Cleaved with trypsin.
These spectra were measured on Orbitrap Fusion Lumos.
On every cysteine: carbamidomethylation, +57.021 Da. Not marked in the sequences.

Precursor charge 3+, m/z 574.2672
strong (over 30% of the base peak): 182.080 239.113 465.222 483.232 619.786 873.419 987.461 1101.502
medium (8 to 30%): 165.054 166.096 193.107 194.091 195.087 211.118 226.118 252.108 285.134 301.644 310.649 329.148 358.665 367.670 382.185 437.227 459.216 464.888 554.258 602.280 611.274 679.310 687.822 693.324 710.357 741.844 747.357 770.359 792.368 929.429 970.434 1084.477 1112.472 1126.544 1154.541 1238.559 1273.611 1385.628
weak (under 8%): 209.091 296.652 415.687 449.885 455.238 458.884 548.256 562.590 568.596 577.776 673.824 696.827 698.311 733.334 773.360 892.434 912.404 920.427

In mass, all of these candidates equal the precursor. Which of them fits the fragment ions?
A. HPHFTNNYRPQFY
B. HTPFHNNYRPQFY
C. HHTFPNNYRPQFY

B

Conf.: 99%
Annotation:
| m/z | ion |
|---|---|
| 239.113 | b2 |
| 1101.502 | y8 |
| 987.461 | y7 |
| 873.419 | y6 |
| 619.786 | y9++ |
| 465.222 | b4-H2O |
| 483.232 | b4 |
| 182.080 | y1 |
| 687.822 | b11-H2O++ |
| 710.357 | y5 |
| 741.844 | y11++ |
| 211.118 | a2 |
| 1238.559 | y9 |
| 1084.477 | y8-NH3 |
| 226.118 | internal PQ |
| 310.649 | b5++ |
| 602.280 | b5-H2O |
| 329.148 | y2 |
| 554.258 | y4 |
| 611.274 | y9-NH3++ |
| 693.324 | y10++ |
| 367.670 | b6++ |
| 358.665 | b6-H2O++ |
| 792.368 | y12++ |
| 382.185 | internal PFH |
| 1385.628 | y10 |
| 285.134 | internal FH |
| 970.434 | y7-NH3 |
| 301.644 | b5-H2O++ |
| 770.359 | b12++ |
| 252.108 | internal HN |
| 548.256 | internal NNYR |
| 733.334 | y11-NH3++ |
| 455.238 | a4 |
| 568.596 | parent-NH3+++ |
| 696.827 | b11++ |
| 415.687 | b7-H2O++ |